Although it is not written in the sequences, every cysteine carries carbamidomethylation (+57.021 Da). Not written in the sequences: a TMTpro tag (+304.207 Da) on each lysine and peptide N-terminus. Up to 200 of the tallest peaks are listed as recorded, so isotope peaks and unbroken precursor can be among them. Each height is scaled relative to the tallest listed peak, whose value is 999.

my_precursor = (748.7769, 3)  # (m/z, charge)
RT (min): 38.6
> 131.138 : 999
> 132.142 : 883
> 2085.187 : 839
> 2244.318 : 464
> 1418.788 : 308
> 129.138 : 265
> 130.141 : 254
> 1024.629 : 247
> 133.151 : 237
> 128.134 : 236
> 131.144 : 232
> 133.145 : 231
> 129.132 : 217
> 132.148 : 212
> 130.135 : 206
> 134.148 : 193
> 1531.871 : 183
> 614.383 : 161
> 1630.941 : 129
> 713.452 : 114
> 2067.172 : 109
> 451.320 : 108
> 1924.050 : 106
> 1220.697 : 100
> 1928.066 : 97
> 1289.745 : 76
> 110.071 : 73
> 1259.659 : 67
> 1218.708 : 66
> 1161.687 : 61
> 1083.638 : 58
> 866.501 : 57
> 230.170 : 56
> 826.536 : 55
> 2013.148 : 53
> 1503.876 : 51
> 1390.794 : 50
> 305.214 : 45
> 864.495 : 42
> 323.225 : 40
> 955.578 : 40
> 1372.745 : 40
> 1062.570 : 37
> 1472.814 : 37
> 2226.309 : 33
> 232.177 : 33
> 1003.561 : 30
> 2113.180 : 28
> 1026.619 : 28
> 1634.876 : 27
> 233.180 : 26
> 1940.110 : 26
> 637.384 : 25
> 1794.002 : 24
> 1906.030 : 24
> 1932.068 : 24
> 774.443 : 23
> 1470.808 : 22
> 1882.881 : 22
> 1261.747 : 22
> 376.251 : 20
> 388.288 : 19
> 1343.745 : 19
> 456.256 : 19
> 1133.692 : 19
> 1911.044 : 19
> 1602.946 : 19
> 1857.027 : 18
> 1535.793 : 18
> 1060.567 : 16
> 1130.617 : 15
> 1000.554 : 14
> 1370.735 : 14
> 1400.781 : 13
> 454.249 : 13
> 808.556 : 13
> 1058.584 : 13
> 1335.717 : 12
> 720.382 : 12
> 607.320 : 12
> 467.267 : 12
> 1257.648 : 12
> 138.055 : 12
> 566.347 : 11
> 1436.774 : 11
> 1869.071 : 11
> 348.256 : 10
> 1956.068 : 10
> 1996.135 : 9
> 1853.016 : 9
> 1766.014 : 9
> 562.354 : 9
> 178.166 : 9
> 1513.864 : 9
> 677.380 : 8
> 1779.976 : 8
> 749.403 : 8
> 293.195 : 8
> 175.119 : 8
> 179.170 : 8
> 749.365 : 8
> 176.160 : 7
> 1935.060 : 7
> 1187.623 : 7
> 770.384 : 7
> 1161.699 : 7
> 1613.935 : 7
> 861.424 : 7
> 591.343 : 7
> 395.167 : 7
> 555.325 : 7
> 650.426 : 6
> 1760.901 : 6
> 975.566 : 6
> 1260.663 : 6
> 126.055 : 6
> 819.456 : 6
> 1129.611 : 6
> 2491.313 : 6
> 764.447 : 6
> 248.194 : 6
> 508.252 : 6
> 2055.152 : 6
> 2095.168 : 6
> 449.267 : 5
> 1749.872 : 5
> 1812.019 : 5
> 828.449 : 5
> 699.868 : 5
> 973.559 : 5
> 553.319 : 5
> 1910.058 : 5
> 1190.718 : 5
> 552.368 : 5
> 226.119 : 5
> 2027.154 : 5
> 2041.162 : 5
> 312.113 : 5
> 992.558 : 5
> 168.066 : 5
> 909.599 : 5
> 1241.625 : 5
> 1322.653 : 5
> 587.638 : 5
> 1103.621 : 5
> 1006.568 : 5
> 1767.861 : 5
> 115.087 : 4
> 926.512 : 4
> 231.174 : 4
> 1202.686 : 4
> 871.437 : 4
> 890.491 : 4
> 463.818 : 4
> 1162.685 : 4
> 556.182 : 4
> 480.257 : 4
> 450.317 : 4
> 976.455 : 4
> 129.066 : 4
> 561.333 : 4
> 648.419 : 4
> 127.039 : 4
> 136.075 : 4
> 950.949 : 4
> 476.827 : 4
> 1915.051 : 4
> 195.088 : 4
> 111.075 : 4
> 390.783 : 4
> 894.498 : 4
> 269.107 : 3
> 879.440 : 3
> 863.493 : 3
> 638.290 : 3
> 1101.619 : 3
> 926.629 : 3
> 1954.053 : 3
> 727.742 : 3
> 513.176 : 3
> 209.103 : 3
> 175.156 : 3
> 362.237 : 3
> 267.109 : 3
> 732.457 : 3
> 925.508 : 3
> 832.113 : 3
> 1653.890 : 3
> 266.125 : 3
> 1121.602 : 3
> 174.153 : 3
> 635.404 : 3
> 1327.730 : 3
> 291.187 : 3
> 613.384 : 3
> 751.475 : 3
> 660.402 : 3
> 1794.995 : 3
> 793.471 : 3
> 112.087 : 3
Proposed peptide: AKTDHGAEIVYK
Estimated probability: 99%
Runners-up: none in contention
Mods: only the fixed ones
Chemical formula: C83[13C]21H169N19[15N]6O28
Mass error: -0.3 ppm
Intensity explained: 72%
Backbone bonds with an ion: 11 of 11
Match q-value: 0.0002
Observed mass: 2243.309 Da
Marked peaks:
| m/z | ion |
|---|---|
| 131.138 | tag reporter |
| 132.142 | tag reporter |
| 2244.318 | prec |
| 1418.788 | b8 |
| 129.138 | tag reporter |
| 130.141 | tag reporter |
| 1024.629 | b4 |
| 133.151 | tag reporter |
| 128.134 | tag reporter |
| 131.144 | tag reporter |
| 133.145 | tag reporter |
| 129.132 | tag reporter |
| 132.148 | tag reporter |
| 130.135 | tag reporter |
| 134.148 | tag reporter |
| 1531.871 | b9 |
| 614.383 | y2 |
| 1630.941 | b10 |
| 713.452 | y3 |
| 451.320 | y1 |
| 1220.697 | y8 |
| 1289.745 | b7 |
| 110.071 | imm. H |
| 1218.708 | b6 |
| 1161.687 | b5 |
| 1083.638 | y7 |
| 826.536 | y4 |
| 1503.876 | a9 |
| 1390.794 | a8 |
| 305.214 | intact tag |
| 955.578 | y5 |
| 1026.619 | y6 |
| 1794.002 | b11 |
| 1261.747 | a7 |
| 376.251 | b1 |
| 1133.692 | a5 |
| 1602.946 | a10 |
| 1400.781 | b8-H2O |
| 808.556 | b2 |
| 1335.717 | y9 |
| 1436.774 | y10 |
| 1869.071 | y11 |
| 348.256 | a1 |
| 1766.014 | a11 |
| 1513.864 | b9-H2O |
| 395.167 | internal HGAE |
| 1190.718 | a6 |
| 909.599 | b3 |
| 1202.686 | y8-H2O |
| 1162.685 | b5 13C |
| 136.075 | imm. Y |
| 111.075 | imm. H 13C |
| 266.125 | internal HGA |
| 1794.995 | b11 13C |

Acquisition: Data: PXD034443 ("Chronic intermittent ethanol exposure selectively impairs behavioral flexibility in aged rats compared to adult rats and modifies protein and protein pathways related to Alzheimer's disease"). Biological source: Rattus norvegicus. The digestion used trypsin. Spectrometer: Q Exactive HF.